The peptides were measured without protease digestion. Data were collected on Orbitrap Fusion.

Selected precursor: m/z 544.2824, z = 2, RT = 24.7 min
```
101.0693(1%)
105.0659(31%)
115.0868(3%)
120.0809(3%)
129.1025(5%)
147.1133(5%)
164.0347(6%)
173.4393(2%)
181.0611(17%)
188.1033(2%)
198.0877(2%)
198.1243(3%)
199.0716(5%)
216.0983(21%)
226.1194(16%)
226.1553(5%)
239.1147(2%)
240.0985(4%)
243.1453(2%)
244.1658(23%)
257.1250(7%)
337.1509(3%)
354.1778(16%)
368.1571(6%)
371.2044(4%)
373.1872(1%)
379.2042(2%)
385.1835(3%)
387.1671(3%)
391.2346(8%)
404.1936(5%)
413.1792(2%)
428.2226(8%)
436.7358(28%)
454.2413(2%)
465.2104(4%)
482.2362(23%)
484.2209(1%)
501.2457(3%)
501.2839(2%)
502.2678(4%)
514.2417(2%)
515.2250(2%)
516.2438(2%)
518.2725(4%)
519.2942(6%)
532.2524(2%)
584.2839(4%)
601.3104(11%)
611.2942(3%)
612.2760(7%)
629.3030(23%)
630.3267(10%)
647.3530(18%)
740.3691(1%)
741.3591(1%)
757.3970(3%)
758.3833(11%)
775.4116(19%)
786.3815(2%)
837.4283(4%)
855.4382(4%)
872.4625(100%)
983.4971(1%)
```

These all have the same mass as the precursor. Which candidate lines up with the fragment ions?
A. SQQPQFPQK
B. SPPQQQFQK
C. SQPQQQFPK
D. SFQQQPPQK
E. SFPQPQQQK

C fits best. Matches among the b and y ions: 6 for A, 1 for B, 9 for C, 1 for D and 1 for E.

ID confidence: 99%
Interpreted peaks:
147.1133	y1
244.1658	y2
391.2346	y3
519.2942	y4
647.3530	y5
775.4116	y6
872.4625	y7
436.7358	y7++
216.0983	b2
129.1025	y1-H2O
226.1553	y2-H2O
501.2839	y4-H2O
502.2678	y4-NH3
630.3267	y5-NH3
758.3833	y6-NH3
855.4382	y7-NH3
428.2226	y7-NH3++
983.4971	y8-NH3
198.0877	b2-H2O
199.0716	b2-NH3
188.1033	a2
198.1243	int(QP-CO)
226.1194	int(QP)
257.1250	int(QQ)
354.1778	int(QPQ)
373.1872	int(QFP)
385.1835	int(QQQ)
404.1936	int(QQF)
482.2362	int(QPQQ)
501.2457	int(QQFP)
532.2524	int(QQQF)
629.3030	int(PQQQF)
120.0809	imm(F)